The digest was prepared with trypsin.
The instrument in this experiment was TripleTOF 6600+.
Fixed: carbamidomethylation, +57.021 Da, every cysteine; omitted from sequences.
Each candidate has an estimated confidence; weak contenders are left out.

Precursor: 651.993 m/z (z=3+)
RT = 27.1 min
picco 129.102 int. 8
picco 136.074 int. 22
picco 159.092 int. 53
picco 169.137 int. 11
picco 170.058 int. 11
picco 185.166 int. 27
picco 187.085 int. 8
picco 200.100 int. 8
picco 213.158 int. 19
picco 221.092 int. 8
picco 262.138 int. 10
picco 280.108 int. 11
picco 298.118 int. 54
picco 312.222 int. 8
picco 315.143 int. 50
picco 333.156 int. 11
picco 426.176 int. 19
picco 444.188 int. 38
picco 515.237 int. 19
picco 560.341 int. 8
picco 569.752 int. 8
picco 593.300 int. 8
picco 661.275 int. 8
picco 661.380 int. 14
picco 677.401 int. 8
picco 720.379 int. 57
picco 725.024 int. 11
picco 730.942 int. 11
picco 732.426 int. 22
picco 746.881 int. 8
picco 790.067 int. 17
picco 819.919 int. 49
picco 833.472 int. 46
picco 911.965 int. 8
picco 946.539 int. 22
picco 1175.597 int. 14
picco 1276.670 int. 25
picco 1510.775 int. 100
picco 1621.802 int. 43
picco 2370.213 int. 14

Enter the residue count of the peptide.
The peptide has 17 residues.

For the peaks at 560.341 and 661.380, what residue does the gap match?
Gap of 101.039 observed, consistent with residue mass 101.048 for threonine (T).

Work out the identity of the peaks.
262.138 y2; 560.341 y5; 661.380 y6; 732.426 y7; 833.472 y8; 1276.670 y12; 720.379 y13(2+); 1510.775 y14; 819.919 y15(2+); 444.188 b3; 129.102 y1-H2O; 746.881 y14-H2O(2+); 1621.802 y15-NH3; 298.118 b2-H2O; 426.176 b3-H2O; 315.143 WQ internal; 136.074 immonium Y; 159.092 immonium W

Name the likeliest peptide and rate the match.
#1 (ac)-SWQAYTDNLTATGKIDK, confident, 99%